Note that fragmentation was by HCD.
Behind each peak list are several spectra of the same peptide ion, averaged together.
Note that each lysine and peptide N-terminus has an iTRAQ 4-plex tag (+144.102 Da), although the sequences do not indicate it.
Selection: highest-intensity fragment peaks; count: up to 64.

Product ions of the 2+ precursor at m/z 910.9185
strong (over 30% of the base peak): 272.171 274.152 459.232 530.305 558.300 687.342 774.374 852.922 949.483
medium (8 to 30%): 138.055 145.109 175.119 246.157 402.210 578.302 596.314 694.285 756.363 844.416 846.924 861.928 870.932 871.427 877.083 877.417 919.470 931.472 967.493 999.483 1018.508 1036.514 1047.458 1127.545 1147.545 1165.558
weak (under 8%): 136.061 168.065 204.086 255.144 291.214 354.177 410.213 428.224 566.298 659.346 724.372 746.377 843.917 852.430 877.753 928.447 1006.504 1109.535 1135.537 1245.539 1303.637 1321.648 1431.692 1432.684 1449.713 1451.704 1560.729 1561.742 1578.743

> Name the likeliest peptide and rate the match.
#1 EQGVESPGAQPASS[+79.9663]PR (fairly confident, 90%)
#2 EQGVESPGAQPAS[+79.9663]SPR (doubtful, 5%)

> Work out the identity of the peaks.
tag ion 145.109 | y1 175.119 | a1 246.157 | y2-17 255.144 | y2 272.171 | b1 274.152 | PGAQ internal 354.177 | b2 402.210 | y4-98 428.224 | b3 459.232 | a4 530.305 | b4 558.300 | y6-98 596.314 | a5 659.346 | b5 687.342 | y6 694.285 | y7-98 724.372 | a6 746.377 | b6-18 756.363 | b6 774.374 | y9-98 852.430 | parent-98(2+) 861.928 | b7 871.427 | b8 928.447 | y10-98 949.483 | b9 999.483 | y11-98 1036.514 | y10 1047.458 | b10-18 1109.535 | b10 1127.545 | y12-98 1165.558 | y14-98 1321.648 | y15-98 1449.713

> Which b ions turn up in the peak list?
b1, b2, b3, b4, b5, b6, b7, b8, b9 and b10.

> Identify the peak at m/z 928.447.
That's b8 at m/z 928.447, in other words the first 8 residues (EQGVESPG), charge 1+.

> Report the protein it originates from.
Alpha-taxilin (Txlna, Q6PAM1), residues 510 to 525.

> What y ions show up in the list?
y1, y2, y6 and y10.